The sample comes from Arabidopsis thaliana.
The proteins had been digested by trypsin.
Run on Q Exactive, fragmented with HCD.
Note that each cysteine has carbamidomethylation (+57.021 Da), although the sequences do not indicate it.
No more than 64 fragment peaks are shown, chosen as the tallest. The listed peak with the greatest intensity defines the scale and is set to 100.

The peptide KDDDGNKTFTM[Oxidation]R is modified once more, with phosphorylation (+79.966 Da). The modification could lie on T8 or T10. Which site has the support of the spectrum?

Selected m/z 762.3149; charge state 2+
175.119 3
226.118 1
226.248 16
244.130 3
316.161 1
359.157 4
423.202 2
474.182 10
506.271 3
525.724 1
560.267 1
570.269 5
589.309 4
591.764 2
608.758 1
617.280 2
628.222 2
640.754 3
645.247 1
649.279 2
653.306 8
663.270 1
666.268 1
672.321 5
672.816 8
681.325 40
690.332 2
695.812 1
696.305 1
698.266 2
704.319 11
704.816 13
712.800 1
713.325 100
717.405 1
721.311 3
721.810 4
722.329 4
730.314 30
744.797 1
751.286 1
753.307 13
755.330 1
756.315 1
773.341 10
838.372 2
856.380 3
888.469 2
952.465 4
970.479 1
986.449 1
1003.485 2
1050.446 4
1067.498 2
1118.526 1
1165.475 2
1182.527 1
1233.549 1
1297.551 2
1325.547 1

Assigned site T8: KDDDGNKT[Phospho]FTM[Oxidation]R. y3 at 423.202 and y4 at 570.269: consistent with T8, not with T10.

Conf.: almost certain
Fragment ions:
y1	175.119
y3	423.202
y4	570.269
y5	751.286
y8	1050.446
y8^2	525.724
y9	1165.475
y10^2	640.754
y11^2	698.266
b2	244.130
b3	359.157
b4	474.182
b6	645.247
b7	773.341
y4-CH4SO	506.271
y5-H3PO4	653.306
y8-H3PO4	952.465
y8-CH4SO	986.449
y9-H3PO4	1067.498
y10-H3PO4	1182.527
y10-H3PO4^2	591.764
y11-H3PO4	1297.551
y11-H3PO4^2	649.279
y11-CH4SO^2	666.268
b2-H2O	226.118
b6-NH3	628.222
b7-H2O	755.330
b7-NH3	756.315
b8-H3PO4	856.380
precursor-H3PO4^2	713.325
precursor-CH4SO^2	730.314
precursor-H2O^2	753.307